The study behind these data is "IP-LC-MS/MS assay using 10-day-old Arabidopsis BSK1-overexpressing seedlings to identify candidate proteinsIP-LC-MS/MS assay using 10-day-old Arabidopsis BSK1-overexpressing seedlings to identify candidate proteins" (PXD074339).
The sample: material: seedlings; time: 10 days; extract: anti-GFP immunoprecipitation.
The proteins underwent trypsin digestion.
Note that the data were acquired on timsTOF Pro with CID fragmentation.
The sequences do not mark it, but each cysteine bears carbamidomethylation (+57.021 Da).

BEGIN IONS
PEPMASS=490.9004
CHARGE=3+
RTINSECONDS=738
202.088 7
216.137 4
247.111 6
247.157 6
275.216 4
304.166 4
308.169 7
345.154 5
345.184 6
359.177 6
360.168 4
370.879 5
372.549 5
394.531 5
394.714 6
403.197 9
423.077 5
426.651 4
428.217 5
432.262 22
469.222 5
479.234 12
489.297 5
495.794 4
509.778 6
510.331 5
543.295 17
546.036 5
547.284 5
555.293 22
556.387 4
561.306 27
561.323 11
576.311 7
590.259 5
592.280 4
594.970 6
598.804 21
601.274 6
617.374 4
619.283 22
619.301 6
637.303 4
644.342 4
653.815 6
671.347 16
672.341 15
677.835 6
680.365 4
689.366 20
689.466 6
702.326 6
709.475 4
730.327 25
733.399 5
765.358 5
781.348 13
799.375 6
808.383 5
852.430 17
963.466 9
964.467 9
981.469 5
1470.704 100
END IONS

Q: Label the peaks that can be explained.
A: 304.166 -> y2, 432.262 -> y3, 561.306 -> y4, 689.366 -> y5, 345.184 -> y5^2, 852.430 -> y6, 981.469 -> y7, 555.293 -> y8^2, 598.804 -> y9^2, 619.283 -> b5, 543.295 -> y4-H2O, 671.347 -> y5-H2O, 672.341 -> y5-NH3, 963.466 -> y7-H2O, 601.274 -> b5-H2O, 247.111 -> a2, 1470.704 -> p, 964.467 -> y7-H2O 13C

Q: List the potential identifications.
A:
- (-17.03)-QYSKEYQEKER (firm, 99%)

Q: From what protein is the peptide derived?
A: Large ribosomal subunit protein uL30w (RPL7D, Q9LHP1), residues 52 to 62.

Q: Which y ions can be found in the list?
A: y2, y3, y4, y5, y6, y7, y8 and y9.

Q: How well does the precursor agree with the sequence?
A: Theoretical m/z = 490.9002, thus error = +0.5 ppm.

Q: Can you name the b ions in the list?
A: b5.